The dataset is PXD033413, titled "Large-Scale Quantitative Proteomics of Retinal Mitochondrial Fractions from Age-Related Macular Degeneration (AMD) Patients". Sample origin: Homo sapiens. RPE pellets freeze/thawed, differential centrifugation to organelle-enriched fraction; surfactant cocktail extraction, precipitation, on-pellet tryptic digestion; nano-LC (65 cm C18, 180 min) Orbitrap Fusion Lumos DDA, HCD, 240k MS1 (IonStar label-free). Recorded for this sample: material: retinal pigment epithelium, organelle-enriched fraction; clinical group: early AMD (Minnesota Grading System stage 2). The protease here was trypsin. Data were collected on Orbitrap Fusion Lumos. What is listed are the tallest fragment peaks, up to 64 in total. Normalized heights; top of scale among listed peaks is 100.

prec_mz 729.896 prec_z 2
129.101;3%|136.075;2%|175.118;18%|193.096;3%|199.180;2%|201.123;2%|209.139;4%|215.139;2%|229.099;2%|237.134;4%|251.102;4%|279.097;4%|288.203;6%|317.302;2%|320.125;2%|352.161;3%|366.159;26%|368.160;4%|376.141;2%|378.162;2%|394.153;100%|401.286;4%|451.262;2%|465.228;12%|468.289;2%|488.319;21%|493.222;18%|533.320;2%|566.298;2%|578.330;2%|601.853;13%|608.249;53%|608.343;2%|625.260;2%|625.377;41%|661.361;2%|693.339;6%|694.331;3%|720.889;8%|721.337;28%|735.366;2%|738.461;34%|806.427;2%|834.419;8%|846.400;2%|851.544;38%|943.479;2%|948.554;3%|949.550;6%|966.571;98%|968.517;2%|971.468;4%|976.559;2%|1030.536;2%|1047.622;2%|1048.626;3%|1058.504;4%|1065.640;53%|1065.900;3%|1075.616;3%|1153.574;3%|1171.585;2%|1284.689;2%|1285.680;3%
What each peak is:
b3	394.153
y8	966.571
y9	1065.640
b5	608.249
y5	625.377
y7	851.544
y6	738.461
b6	721.337
a3	366.159
y4	488.319
b4	493.222
y1	175.118
y10^2+	601.853
a4	465.228
prec-18^2+	720.889
b7	834.419
y2	288.203
a6	693.339
y8-17	949.550
b8	971.468
HV-28 internal	209.139
HV internal	237.134
b9	1058.504
y3	401.286
b10-18	1153.574
b6-18^2+	352.161
y8-18	948.554
y9-18 isotope	1048.626
y9-18	1047.622
b10	1171.585
y9^2+	533.320
a8	943.479
SI internal	201.123
a2	229.099
b3-18	376.141
a7	806.427
Putative peptide: C[+39.9949]LHVDLLHSILR (75%); or other (25%)
Precursor neutral mass: 1457.777 Da